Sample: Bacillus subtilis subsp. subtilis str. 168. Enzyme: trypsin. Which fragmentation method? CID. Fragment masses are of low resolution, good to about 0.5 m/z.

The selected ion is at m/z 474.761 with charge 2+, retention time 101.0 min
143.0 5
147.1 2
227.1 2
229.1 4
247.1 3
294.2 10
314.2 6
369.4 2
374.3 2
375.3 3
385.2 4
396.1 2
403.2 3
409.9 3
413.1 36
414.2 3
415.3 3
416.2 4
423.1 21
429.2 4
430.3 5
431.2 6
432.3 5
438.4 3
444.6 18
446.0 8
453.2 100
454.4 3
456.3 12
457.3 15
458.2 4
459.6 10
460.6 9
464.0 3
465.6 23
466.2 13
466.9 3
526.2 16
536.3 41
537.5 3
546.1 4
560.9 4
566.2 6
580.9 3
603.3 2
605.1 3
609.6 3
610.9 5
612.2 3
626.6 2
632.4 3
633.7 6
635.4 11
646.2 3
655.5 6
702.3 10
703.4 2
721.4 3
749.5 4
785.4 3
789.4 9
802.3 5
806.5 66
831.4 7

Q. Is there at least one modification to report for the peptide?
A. Yes, the peptide has carbamylation on the N-terminus.

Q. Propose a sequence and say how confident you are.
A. [Carbamyl]-VGNVIEFK (confidence 0.90)

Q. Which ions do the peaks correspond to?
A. 143.0 b1; 147.1 y1; 294.2 y2; 314.2 b3; 396.1 b4-NH3; 413.1 b4; 414.2 b4 isotope; 423.1 y3; 465.6 parent-H2O++; 526.2 b5; 536.3 y4; 635.4 y5; 749.5 y6; 785.4 b7-NH3; 789.4 y7-NH3; 802.3 b7; 806.5 y7

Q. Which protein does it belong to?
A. Uncharacterized protein YkvS (ykvS, O31684), residues 6 to 13.

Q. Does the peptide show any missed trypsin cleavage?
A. No.

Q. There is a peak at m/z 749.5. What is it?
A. For m/z 749.5, the assignment is y6: the last 6 residues (NVIEFK), charge 1+.